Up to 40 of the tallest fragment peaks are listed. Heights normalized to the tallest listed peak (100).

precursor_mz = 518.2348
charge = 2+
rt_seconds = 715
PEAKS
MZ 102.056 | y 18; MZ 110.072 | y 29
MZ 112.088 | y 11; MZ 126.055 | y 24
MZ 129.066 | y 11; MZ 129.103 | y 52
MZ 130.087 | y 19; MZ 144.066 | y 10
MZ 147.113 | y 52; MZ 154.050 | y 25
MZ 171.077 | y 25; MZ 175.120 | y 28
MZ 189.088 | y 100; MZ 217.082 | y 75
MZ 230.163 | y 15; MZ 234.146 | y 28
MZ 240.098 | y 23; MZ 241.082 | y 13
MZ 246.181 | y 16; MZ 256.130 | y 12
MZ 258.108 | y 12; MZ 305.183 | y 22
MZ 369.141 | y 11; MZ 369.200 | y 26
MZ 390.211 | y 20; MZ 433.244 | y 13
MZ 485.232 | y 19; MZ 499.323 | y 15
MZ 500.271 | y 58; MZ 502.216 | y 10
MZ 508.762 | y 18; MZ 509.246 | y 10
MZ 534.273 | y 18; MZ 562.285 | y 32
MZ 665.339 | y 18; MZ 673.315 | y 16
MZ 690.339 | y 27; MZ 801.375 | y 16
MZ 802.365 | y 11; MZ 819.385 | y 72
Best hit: SEEQEQASK - confident, 99%
Modifications: none
Elemental formula: C40H66N12O20
Calculated mass: 1034.4516 Da
Error: +3.3 ppm
Explained intensity: 57%
From protein: Ankyrin-1 (ANK1, P16157)
Taxon: Homo sapiens
Precursor neutral mass: 1034.455 Da
Order taken from the database: S1-E2
Assignments: 147.113 [y1], 234.146 [y2], 305.183 [y3], 433.244 [y4], 562.285 [y5], 690.339 [y6], 819.385 [y7], 217.082 [b2], 129.103 [y1-H2O], 130.087 [y1-NH3], 673.315 [y6-NH3], 801.375 [y7-H2O], 802.365 [y7-NH3], 189.088 [a2], 240.098 [EQ-H2O internal], 258.108 [EQ internal], 102.056 [imm(E)]

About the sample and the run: Taxonomy: Homo sapiens. Proteolysis: trypsin. Method used for fragmentation: HCD.